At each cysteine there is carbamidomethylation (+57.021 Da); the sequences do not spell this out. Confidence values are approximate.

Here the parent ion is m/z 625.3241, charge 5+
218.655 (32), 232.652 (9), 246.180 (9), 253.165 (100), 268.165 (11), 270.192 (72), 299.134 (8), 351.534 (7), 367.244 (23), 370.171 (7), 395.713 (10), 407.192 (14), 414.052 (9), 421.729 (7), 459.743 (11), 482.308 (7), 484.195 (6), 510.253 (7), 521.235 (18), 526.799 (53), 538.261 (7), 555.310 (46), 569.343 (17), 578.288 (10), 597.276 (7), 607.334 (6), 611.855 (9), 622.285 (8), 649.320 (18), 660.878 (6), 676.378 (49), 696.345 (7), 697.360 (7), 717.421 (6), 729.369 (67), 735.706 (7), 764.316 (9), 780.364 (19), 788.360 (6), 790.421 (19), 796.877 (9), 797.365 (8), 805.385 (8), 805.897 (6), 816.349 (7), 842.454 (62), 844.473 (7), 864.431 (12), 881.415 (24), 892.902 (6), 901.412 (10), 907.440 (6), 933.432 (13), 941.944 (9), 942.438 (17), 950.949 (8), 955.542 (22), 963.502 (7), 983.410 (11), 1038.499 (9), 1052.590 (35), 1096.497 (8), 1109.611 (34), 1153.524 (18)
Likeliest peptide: LRPPPDNQDAYRGEFGSLGPLLCSHVVK - secure
Modified residues: only the fixed ones
Elemental formula: C138H216N40O41S
Theoretical neutral mass: 3121.5767 Da
Mass error: +2.4 ppm
From protein: Transcription initiation factor TFIID subunit 6 (Taf6, Q62311)
Neutral mass: 3121.584 Da
Order taken from the database: L1-R2, P5-D6, A10-E14, F15-G16, H25-V26, V27-K28
Ion assignments:
218.655 32 ?
232.652 9 b_4 2+
246.180 9 y_2
253.165 100 b_2-NH3
268.165 11 internal LGP
270.192 72 b_2
299.134 8 ?
351.534 7 y_9 3+
367.244 23 b_3
370.171 7 ?
395.713 10 b_7 2+
407.192 14 internal PPPD
414.052 9 ?
421.729 7 y_7 2+
459.743 11 b_8 2+
482.308 7 y_4
484.195 6 internal CSHV
510.253 7 ?
521.235 18 internal PPPDN
526.799 53 y_9 2+
538.261 7 ?
555.310 46 y_10 2+
569.343 17 y_5
578.288 10 ?
597.276 7 ?
607.334 6 ?
611.855 9 y_11 2+
622.285 8 ?
649.320 18 ?
660.878 6 ?
676.378 49 b_6
696.345 7 ?
697.360 7 y_19 3+
717.421 6 ?
729.369 67 y_6
735.706 7 y_20 3+
764.316 9 ?
780.364 19 ?
788.360 6 ?
790.421 19 b_7
796.877 9 b_14-NH3 2+
797.365 8 b_14-NH3 2+ M+1
805.385 8 b_14 2+
805.897 6 b_14 2+ M+1
816.349 7 ?
842.454 62 y_7
844.473 7 ?
864.431 12 ?
881.415 24 ?
892.902 6 ?
901.412 10 ?
907.440 6 b_16 2+
933.432 13 ?
941.944 9 b_17-H2O 2+
942.438 17 b_17-NH3 2+
950.949 8 b_17 2+
955.542 22 y_8
963.502 7 ?
983.410 11 ?
1038.499 9 ?
1052.590 35 y_9
1096.497 8 ?
1109.611 34 y_10
1153.524 18 ?

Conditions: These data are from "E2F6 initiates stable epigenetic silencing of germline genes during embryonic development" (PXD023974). The biological material was derived from Mus musculus. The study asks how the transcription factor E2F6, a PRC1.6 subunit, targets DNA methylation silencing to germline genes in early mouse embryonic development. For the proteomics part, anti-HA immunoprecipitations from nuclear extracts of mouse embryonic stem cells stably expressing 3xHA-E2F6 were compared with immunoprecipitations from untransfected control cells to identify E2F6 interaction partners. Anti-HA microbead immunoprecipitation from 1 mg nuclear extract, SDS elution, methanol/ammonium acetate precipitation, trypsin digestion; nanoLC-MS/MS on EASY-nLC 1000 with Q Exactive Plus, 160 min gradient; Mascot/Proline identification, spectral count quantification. Experimental condition: strain: E14TG2a embryonic stem cells; material: nuclear extract; genotype: control (no tagged E2F6); treatment: anti-HA immunoprecipitation. Mass spectrometer: Q Exactive Plus.